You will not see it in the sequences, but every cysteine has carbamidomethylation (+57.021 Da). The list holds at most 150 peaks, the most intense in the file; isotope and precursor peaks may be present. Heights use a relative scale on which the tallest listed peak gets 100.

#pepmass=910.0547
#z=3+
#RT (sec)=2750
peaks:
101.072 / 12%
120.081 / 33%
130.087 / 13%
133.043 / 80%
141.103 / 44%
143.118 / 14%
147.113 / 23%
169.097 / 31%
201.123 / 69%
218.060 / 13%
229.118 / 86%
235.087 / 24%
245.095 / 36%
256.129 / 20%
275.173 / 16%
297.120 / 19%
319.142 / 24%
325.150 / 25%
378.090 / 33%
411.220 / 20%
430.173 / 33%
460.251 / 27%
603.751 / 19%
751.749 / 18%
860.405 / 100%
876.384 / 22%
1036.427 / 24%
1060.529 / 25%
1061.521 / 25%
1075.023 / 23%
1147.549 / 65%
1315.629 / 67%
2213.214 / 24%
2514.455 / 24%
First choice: VEFPM[Oxidation]GQACCGCPASSLGDVENAQK
Reliability: 90%
Not ruled out: none found
Chemical formula: C110H174N32O41S4; Calculated monoisotopic mass: 2727.1397 Da; Explained intensity: 77%; Bond coverage: 10 of 24; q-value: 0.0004; Protein: (Fe-S)-binding protein (TPE_1245, S5ZU81); Residues: 507-531
Peak identities: y(1) 147.113, y(2) 275.173, y(4) 460.251, y(8) 860.405, y(10) 1060.529, y(11) 1147.549, y(13) 1315.629, b(2) 229.118, b(8) 876.384, b(9) 1036.427, y(1)-17 130.087, a(2) 201.123, int. PA-28 141.103, int. PA 169.097, int. CG 218.060, int. PM[Oxidation] 245.095, int. PAS 256.129, int. CCG 378.090, int. PM[Oxidation]GQ 430.173, Imm-Q 101.072, Imm-F 120.081, Imm-C(cam) 133.043

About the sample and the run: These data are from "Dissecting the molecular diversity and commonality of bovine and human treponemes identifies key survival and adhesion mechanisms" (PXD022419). Experimental condition: organism: Treponema pedis; material: cell pellet. The peptides come from proteins digested with trypsin. The instrument in this experiment was Q Exactive.